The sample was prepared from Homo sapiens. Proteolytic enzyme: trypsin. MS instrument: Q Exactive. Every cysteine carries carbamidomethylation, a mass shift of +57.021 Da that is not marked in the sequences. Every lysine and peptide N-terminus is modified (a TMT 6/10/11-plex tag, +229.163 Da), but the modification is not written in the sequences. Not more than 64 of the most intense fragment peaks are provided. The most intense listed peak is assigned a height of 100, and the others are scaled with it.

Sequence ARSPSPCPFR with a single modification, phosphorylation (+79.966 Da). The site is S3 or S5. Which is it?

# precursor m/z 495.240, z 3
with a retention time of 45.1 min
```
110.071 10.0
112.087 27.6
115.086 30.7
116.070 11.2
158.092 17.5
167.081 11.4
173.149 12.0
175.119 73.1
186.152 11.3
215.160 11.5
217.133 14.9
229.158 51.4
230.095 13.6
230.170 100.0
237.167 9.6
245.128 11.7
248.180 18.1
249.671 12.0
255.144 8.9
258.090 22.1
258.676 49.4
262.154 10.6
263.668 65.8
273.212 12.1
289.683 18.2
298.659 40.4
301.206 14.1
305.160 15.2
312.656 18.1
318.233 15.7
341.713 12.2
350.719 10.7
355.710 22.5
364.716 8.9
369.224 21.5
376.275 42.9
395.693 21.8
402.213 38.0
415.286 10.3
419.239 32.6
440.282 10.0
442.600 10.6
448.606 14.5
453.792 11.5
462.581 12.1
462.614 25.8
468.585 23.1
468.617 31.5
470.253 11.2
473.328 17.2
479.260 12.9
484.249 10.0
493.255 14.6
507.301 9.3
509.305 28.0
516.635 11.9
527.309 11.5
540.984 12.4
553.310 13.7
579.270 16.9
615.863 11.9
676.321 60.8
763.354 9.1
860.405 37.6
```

The modification resides on S3; written in full, ARS[+79.9663]PSPCPFR. b3^2 at 312.656, y6 at 763.354 and y7 at 860.405 can be explained by S3 but not by S5.

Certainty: 99%
Fragment ions:
112.087 → R-NH3 immonium
158.092 → y1-NH3
175.119 → y1
229.158 → b2^2
230.170 → intact tag
263.668 → b3-H3PO4^2
273.212 → a1
301.206 → b1
305.160 → y2-NH3
312.656 → b3^2
355.710 → b5-H3PO4^2
395.693 → b5-H2O^2
402.213 → y3-NH3
419.239 → y3
440.282 → b2-NH3
462.581 → precursor-H3PO4^3
484.249 → b7-H3PO4^2
579.270 → y4
676.321 → y5
763.354 → y6
860.405 → y7